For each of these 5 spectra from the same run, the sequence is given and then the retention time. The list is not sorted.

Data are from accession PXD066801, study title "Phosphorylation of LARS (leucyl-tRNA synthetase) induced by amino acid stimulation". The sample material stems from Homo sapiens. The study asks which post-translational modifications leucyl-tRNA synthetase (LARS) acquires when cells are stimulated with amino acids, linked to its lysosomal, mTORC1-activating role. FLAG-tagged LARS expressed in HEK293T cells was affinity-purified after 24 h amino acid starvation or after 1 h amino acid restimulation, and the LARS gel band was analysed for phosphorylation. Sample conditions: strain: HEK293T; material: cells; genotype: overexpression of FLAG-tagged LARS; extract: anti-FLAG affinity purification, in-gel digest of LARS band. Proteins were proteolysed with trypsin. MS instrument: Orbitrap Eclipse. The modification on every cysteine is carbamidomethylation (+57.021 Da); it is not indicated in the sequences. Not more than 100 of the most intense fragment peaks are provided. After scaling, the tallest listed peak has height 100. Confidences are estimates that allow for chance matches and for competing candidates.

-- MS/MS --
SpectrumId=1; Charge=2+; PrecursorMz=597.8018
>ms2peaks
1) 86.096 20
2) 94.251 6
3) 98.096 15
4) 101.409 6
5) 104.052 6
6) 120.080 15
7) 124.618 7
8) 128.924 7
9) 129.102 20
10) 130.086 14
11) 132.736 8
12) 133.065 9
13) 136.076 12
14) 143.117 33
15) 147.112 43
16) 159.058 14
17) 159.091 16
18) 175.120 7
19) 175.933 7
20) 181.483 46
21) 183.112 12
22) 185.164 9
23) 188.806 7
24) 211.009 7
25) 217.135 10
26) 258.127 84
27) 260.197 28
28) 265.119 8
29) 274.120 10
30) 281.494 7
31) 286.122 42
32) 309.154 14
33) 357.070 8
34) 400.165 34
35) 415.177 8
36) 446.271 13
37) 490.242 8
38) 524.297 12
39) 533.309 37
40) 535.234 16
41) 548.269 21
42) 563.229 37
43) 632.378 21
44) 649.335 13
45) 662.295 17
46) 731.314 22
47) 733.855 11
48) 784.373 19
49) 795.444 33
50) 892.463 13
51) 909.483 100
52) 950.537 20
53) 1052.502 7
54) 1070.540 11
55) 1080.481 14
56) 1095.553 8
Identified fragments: 86.096 [imm L/I], 98.096 [a1+], 129.102 [y1-H2O+], 130.086 [y1-NH3+], 136.076 [imm Y], 147.112 [y1+], 159.091 [imm W], 258.127 [a2+], 260.197 [y2+], 274.120 [int(SW)], 286.122 [b2+], 400.165 [b3+], 446.271 [y3+], 533.309 [y4+], 535.234 [a4+], 563.229 [b4+], 632.378 [y5+], 662.295 [b5+], 731.314 [b6-H2O+], 795.444 [y6+], 892.463 [y7-NH3+], 909.483 [y7+]
Assignment: [+26.0157]-VCNYVSWIK
How sure: fairly confident
RT: 98.6 min

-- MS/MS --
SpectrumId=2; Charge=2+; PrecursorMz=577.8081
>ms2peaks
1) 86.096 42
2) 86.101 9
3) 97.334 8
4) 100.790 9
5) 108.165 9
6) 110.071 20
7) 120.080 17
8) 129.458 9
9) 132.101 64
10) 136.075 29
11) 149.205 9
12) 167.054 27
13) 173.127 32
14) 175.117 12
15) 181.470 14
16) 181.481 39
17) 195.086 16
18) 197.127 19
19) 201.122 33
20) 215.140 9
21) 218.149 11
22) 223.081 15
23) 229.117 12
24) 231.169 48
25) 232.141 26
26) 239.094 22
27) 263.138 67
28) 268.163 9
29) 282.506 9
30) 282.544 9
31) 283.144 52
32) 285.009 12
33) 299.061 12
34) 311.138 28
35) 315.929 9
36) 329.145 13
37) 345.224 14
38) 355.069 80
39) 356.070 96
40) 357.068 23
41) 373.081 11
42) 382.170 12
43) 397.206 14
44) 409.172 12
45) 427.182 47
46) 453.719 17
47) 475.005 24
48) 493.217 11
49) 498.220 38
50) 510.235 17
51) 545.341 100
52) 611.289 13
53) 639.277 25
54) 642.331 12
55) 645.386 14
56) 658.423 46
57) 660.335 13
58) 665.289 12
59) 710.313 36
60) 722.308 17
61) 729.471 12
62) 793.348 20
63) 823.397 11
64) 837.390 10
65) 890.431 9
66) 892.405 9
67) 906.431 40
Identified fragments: 86.096 [imm L/I], 120.080 [imm F], 132.101 [y1+], 136.075 [imm Y], 231.169 [y2+], 283.144 [a2+], 311.138 [b2+], 329.145 [int(AQE)], 510.235 [b4+], 639.277 [b5+], 645.386 [y6+], 710.313 [b6+], 823.397 [b7+], 906.431 [b8-H2O+]
Assignment: YFAQEALTVL
How sure: confident
RT: 120.9 min

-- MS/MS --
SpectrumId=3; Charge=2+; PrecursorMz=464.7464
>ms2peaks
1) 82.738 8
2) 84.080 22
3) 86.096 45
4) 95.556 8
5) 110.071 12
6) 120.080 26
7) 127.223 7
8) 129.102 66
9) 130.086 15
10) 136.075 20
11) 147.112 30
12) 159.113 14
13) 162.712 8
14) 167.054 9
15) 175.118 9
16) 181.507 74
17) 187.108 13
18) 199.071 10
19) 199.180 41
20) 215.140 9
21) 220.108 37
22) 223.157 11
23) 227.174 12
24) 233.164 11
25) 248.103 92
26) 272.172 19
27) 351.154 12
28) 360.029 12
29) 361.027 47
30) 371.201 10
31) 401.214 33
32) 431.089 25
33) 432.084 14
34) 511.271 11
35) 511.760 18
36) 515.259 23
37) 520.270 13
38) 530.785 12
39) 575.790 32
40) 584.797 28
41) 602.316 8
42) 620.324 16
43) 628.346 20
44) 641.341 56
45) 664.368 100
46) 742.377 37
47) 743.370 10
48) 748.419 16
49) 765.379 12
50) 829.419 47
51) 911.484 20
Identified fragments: 86.096 [imm L/I], 159.113 [a2+], 175.118 [y1+], 187.108 [b2+], 401.214 [y3+], 515.259 [y4+], 628.346 [y5+], 742.377 [y6+], 829.419 [y7+]
Assignment: VSNLNPER
How sure: confident
RT: 17.4 min

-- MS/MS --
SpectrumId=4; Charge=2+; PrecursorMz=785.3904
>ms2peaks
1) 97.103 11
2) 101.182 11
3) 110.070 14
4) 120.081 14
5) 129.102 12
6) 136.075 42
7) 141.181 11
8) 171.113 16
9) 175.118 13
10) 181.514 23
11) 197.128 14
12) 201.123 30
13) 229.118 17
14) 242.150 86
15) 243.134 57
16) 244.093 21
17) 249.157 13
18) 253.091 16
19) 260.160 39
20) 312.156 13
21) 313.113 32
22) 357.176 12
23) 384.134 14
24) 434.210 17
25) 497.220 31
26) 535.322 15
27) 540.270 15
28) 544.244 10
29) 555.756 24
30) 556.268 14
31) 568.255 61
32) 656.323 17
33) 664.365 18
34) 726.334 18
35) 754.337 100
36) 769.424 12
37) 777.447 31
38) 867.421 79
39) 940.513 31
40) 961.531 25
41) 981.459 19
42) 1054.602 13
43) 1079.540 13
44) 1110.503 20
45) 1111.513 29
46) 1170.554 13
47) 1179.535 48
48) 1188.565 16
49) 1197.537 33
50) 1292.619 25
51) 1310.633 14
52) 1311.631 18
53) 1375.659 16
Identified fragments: 110.070 [imm H], 201.123 [int(SL)], 242.150 [y2-H2O+], 243.134 [y2-NH3+], 244.093 [int(NE)], 253.091 [b2+], 260.160 [y2+], 357.176 [int(INE)], 384.134 [b3+], 434.210 [b7++], 497.220 [b4+], 555.756 [b9++], 568.255 [b5+], 754.337 [b6+], 867.421 [b7+], 981.459 [b8+], 1110.503 [b9+], 1179.535 [b10-H2O+], 1197.537 [b10+], 1292.619 [b11-H2O+], 1310.633 [b11+], 1311.631 [b11+ isotope]
Assignment: HDMLAWINESLQL
How sure: confident
RT: 130.6 min

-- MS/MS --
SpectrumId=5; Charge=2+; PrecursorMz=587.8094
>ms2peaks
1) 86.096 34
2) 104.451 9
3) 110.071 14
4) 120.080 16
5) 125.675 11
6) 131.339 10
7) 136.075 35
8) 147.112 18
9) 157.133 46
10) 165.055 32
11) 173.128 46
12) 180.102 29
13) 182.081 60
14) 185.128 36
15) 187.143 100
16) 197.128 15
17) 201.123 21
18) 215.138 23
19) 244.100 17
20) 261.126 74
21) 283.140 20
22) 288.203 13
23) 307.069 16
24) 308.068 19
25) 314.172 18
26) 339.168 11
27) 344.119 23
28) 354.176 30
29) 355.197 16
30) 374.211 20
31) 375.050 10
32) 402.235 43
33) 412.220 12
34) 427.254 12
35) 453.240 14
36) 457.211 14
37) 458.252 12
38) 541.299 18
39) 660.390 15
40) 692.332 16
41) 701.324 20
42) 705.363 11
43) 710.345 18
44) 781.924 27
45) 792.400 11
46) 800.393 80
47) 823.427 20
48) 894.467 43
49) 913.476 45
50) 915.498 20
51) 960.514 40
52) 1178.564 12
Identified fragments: 86.096 [imm L/I], 136.075 [imm Y], 157.133 [a2+], 182.081 [y1+], 185.128 [b2+], 283.140 [int(NPA)], 314.172 [b3+], 354.176 [int(PANA)], 427.254 [b4+], 541.299 [b5+], 823.427 [b8+], 894.467 [b9+]
Assignment: AIELNPANAVY
How sure: confident
RT: 94.3 min